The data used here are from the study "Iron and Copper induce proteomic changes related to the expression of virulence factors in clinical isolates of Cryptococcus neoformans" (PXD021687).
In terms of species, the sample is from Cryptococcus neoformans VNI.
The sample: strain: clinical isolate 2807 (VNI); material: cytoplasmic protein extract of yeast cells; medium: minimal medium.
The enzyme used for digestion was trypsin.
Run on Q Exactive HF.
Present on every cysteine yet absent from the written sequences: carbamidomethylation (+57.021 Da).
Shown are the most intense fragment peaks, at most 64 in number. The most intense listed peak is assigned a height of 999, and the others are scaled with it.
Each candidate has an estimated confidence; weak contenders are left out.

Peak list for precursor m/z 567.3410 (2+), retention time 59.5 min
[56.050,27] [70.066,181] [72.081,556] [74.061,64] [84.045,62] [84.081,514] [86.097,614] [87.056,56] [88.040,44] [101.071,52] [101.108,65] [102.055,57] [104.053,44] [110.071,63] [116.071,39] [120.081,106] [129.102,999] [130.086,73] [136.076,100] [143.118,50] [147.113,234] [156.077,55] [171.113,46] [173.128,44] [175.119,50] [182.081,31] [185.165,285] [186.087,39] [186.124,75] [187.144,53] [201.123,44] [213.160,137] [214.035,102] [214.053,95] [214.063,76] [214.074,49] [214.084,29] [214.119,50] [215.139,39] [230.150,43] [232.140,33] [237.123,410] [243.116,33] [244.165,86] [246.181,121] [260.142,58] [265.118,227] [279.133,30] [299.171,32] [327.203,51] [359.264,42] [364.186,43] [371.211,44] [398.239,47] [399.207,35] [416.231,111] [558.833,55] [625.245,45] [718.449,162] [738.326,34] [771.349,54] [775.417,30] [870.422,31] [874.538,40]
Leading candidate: KMGVPYVIVK
Confidence: confident, 99%
PTMs: none
Theoretical neutral mass: 1132.6678 Da
Matched intensity: 56%
Cleavages seen: 5 of 9
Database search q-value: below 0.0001
Taxon: Cryptococcus neoformans
Assigned peaks:
[56.050,27](unassigned) [70.066,181](immonium P) [72.081,556](immonium V) [74.061,64](unassigned) [84.045,62](unassigned) [84.081,514](immonium K-NH3) [86.097,614](immonium L/I) [87.056,56](unassigned) [88.040,44](unassigned) [101.071,52](unassigned) [101.108,65](a1) [102.055,57](unassigned) [104.053,44](immonium M) [110.071,63](unassigned) [116.071,39](unassigned) [120.081,106](unassigned) [129.102,999](y1-H2O) [130.086,73](y1-NH3) [136.076,100](immonium Y) [143.118,50](unassigned) [147.113,234](y1) [156.077,55](unassigned) [171.113,46](unassigned) [173.128,44](unassigned) [175.119,50](unassigned) [182.081,31](unassigned) [185.165,285](unassigned) [186.087,39](unassigned) [186.124,75](unassigned) [187.144,53](unassigned) [201.123,44](unassigned) [213.160,137](unassigned) [214.035,102](unassigned) [214.053,95](unassigned) [214.063,76](unassigned) [214.074,49](unassigned) [214.084,29](unassigned) [214.119,50](unassigned) [215.139,39](unassigned) [230.150,43](unassigned) [232.140,33](unassigned) [237.123,410](unassigned) [243.116,33](b2-NH3) [244.165,86](unassigned) [246.181,121](y2) [260.142,58](b2) [265.118,227](unassigned) [279.133,30](unassigned) [299.171,32](unassigned) [327.203,51](unassigned) [359.264,42](y3) [364.186,43](unassigned) [371.211,44](unassigned) [398.239,47](unassigned) [399.207,35](b4-NH3) [416.231,111](b4) [558.833,55](unassigned) [625.245,45](unassigned) [718.449,162](y6) [738.326,34](unassigned) [771.349,54](unassigned) [775.417,30](b7) [870.422,31](unassigned) [874.538,40](y8)